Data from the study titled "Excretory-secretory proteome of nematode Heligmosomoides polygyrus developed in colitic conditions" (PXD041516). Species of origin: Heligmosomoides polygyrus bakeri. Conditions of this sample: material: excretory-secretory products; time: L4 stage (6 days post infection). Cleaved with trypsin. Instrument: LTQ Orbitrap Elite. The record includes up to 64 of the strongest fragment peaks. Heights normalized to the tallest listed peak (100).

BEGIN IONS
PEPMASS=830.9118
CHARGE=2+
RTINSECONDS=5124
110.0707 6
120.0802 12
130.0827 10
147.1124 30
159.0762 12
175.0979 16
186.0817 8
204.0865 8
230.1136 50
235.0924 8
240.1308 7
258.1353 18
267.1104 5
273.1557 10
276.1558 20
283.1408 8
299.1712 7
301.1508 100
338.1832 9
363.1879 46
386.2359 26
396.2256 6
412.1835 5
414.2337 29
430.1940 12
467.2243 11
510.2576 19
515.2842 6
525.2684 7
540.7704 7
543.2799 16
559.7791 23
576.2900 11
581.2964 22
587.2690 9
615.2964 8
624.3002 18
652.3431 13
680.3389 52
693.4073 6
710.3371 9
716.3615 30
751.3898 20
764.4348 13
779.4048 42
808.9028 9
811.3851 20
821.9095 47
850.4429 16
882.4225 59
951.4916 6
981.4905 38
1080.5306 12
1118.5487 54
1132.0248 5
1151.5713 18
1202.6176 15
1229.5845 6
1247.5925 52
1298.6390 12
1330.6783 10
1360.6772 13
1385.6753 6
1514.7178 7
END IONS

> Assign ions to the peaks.
110.0707 H immonium
120.0802 F immonium
147.1124 y1
159.0762 b2
230.1136 b3
267.1104 int(EH)
273.1557 a4
276.1558 y2
283.1408 b4-H2O
301.1508 b4
363.1879 y3
396.2256 b5-H2O
414.2337 b5
510.2576 y4
515.2842 a6
525.2684 b6-H2O
540.7704 b11 2+
543.2799 b6
559.7791 y10 2+
576.2900 b12 2+
581.2964 y5
615.2964 y11-H2O 2+
624.3002 y11 2+
652.3431 a7
680.3389 b7
710.3371 y6
716.3615 y13 2+
779.4048 b8
811.3851 y7
821.9095 precursor-H2O 2+
850.4429 b9
882.4225 y8
951.4916 b10
981.4905 y9
1080.5306 b11
1118.5487 y10
1151.5713 b12
1229.5845 y11-H2O
1247.5925 y11
1298.6390 b13
1360.6772 y12
1385.6753 b14
1514.7178 b15

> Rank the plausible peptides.
TGAAIEHVATEAFSEK
P(correct): 0.99
Also possible: none found

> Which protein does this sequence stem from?
VWFA domain-containing protein (A0A183FQQ6), residues 234 to 249; number of other genes with the same peptide: 1.